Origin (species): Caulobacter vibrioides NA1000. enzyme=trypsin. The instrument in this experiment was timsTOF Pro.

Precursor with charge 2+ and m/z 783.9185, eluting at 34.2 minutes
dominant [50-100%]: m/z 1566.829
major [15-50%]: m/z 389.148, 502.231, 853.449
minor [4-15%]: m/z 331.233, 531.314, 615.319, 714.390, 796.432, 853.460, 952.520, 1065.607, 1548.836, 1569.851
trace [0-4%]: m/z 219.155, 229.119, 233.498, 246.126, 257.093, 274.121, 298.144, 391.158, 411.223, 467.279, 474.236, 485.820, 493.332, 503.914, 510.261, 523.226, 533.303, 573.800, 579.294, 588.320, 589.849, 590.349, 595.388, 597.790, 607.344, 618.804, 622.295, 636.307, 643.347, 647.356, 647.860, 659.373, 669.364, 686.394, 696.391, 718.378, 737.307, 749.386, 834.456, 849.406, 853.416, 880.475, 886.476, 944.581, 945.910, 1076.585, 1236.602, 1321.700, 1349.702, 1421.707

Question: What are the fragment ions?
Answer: 246.126 (a(2)) | 274.121 (b(2)) | 331.233 (y(3)) | 389.148 (b(3)) | 474.236 (a(4)) | 502.231 (b(4)) | 510.261 (b(9)-NH3^2) | 531.314 (y(5)) | 533.303 (y(10)^2) | 589.849 (y(11)^2) | 590.349 (y(11)^2+i) | 615.319 (b(5)) | 618.804 (b(11)^2) | 647.356 (y(12)^2) | 647.860 (y(12)^2+i) | 659.373 (y(6)) | 686.394 (a(6)) | 714.390 (b(6)) | 796.432 (y(7)) | 853.449 (y(8)) | 952.520 (y(9)) | 1065.607 (y(10)) | 1236.602 (b(11)) | 1321.700 (a(12)) | 1349.702 (b(12)) | 1566.829 (p)

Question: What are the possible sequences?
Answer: C(cam)IDLLVGHQAEIAK [firm, 99%]

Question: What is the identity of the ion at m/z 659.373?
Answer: The ion at m/z 659.373 is y(6), corresponding to the last 6 residues (QAEIAK), charge 1+.

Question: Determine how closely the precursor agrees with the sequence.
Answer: Against the calculated m/z of 783.9191, the error is -0.7 ppm.